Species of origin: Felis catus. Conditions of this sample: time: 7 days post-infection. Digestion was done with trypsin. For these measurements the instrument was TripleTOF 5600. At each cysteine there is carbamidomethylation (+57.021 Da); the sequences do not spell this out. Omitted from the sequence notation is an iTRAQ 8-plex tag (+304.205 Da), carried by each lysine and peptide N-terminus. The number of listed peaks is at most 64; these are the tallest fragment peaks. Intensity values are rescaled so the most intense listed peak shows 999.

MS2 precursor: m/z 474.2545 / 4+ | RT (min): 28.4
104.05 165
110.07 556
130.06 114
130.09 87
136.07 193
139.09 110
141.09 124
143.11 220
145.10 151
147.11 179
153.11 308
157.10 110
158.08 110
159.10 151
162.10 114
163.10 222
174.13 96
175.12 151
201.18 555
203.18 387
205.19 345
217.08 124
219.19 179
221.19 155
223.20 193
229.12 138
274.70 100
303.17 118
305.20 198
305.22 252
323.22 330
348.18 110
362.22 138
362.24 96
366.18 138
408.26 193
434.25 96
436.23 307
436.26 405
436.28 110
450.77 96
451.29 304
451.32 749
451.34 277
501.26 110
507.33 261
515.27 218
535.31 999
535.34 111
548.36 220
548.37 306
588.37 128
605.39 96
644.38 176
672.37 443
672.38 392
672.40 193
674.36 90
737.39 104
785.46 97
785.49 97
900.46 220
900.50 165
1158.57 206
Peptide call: MVHIDEEMGPK
Est. probability: 0.99
Modifications: only the fixed ones | Molecular formula: C68[13C]14H136N20[15N]2O24S2 | Theoretical neutral mass: 1892.9950 Da | Bonds covered: 10 of 10 | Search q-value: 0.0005 | Source protein: Activity dependent neuroprotector homeobox (ADNP, A0ABI7ZFC1) | Protein's organism: Felis catus
Labelled peaks:
535.31	b2
451.32	y1
110.07	imm H
436.26	b1
672.38	b3
548.37	y2
507.33	a2
515.27	b6(2+)
1158.57	b7
408.26	a1
644.38	a3
104.05	imm M
900.50	b5
588.37	y3-NH3
785.46	b4
605.39	y3